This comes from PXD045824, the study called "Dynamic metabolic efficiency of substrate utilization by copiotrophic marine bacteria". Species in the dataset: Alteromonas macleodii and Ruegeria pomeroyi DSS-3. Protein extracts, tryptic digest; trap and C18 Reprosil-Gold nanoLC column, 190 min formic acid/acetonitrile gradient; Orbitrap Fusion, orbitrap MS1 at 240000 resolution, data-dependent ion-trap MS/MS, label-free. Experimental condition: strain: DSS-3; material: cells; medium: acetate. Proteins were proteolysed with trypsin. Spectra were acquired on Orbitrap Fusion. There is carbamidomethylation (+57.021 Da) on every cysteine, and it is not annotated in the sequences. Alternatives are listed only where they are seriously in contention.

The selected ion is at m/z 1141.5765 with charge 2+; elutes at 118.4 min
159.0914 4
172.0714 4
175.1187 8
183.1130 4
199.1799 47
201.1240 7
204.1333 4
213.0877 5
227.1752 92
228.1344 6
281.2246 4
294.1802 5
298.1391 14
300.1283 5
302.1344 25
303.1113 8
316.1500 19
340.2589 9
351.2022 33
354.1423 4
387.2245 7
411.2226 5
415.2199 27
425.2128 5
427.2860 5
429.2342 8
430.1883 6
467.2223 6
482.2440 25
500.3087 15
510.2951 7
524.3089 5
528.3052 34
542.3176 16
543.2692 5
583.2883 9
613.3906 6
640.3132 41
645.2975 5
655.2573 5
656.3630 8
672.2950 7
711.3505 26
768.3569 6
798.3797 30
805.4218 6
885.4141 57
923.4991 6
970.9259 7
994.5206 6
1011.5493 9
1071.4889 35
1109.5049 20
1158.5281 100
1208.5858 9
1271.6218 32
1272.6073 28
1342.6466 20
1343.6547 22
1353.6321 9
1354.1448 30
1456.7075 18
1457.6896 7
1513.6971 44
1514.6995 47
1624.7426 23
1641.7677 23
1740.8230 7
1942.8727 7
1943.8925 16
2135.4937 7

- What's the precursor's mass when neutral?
  2281.138 Da, the result of (m/z minus 1.00728) times 2.

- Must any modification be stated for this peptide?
  No, there is none to report.

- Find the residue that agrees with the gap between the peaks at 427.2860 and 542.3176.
  The spacing of 115.0316 matches aspartate (D), whose residue mass is 115.0269.

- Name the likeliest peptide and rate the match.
  ILISDVQGNAISWSSAGTMGFK (0.99)

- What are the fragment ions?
  294.1802 → y2
351.2022 → y3
482.2440 → y4
583.2883 → y5
640.3132 → y6
711.3505 → y7
798.3797 → y8
885.4141 → y9
1071.4889 → y10
1158.5281 → y11
1271.6218 → y12
1342.6466 → y13
1456.7075 → y14
1513.6971 → y15
1641.7677 → y16
1740.8230 → y17
1942.8727 → y19
227.1752 → b2
340.2589 → b3
427.2860 → b4
542.3176 → b5
1011.5493 → b10
1624.7426 → y16-NH3
524.3089 → b5-H2O
994.5206 → b10-NH3
199.1799 → a2
172.0714 → internal GN
183.1130 → internal IS-H2O
201.1240 → internal IS
228.1344 → internal VQ
298.1391 → internal ISD-H2O
300.1283 → internal QGN
302.1344 → internal SDV
316.1500 → internal ISD
415.2199 → internal ISDV
429.2342 → internal LISD
159.0914 → imm W
1343.6547 → y13 isotope
1514.6995 → y15 isotope

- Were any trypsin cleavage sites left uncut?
  No missed sites.

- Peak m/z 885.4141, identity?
  m/z 885.4141 is due to y9, that is, the last 9 residues (SSAGTMGFK), charge 1+.